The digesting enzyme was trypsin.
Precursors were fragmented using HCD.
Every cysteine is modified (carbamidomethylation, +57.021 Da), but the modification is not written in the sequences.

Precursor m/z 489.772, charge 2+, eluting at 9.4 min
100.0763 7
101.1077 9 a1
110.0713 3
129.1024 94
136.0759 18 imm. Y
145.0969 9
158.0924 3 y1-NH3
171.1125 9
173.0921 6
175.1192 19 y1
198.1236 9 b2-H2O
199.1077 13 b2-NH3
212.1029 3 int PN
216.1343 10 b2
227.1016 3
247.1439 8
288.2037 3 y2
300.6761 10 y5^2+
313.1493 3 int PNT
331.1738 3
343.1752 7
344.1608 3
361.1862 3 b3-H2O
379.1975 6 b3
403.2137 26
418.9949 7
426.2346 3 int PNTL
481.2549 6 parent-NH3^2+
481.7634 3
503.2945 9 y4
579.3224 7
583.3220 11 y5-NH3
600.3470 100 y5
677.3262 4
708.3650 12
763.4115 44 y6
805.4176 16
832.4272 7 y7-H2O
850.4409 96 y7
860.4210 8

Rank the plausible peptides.
KSYPNTLR, 99%

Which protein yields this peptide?
Tektin-3 (TEKT3, Q9BXF9), residues 478 to 485.